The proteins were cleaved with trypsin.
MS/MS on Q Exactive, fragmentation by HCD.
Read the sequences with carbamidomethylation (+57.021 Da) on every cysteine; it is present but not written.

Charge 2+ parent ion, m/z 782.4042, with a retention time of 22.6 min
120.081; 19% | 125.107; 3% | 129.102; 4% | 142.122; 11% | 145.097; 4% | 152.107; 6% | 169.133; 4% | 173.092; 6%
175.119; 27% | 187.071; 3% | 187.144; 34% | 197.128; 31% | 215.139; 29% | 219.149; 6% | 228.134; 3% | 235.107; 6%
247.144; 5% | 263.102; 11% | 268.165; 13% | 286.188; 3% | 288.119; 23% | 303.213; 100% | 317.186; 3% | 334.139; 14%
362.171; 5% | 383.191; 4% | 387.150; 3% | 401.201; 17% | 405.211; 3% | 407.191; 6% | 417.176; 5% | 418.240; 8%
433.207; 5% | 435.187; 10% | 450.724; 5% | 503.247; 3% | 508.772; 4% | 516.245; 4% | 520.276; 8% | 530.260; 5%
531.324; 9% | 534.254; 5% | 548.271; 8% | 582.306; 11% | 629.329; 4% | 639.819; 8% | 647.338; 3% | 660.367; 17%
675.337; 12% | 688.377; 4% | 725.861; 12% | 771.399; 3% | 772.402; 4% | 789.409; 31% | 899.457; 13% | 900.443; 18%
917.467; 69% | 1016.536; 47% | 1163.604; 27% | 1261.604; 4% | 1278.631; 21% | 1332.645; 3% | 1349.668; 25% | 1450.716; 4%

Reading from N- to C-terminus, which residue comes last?
Arginine (R)

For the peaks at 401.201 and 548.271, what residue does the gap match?
The residue mass of phenylalanine (F) is 147.068, which matches the gap of 147.070.

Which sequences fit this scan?
LTADFVQEELDKR - 0.99

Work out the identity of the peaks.
120.081	Imm-F
145.097	int(TA-CO)
173.092	int(TA)
175.119	y1
187.071	int(AD)
187.144	a2
197.128	b2-H2O
215.139	b2
219.149	int(FV-CO)
228.134	int(VQ)
235.107	int(DF-CO)
247.144	int(FV)
263.102	int(DF)
268.165	b3-H2O
286.188	y2-NH3
288.119	int(TAD)
303.213	y2
334.139	int(ADF)
362.171	int(DFV)
383.191	b4-H2O
387.150	int(QEE)
401.201	b4
418.240	y3
433.207	int(ADFV)
435.187	int(TADF)
450.724	y7-NH3²⁺
508.772	y8²⁺
520.276	a5
530.260	b5-H2O
531.324	y4
548.271	b5
582.306	y9²⁺
629.329	b6-H2O
639.819	y10²⁺
647.338	b6
660.367	y5
675.337	y11²⁺
725.861	y12²⁺
771.399	y6-H2O
789.409	y6
899.457	y7-H2O
900.443	y7-NH3
917.467	y7
1016.536	y8
1163.604	y9
1261.604	b11
1278.631	y10
1332.645	y11-NH3
1349.668	y11
1450.716	y12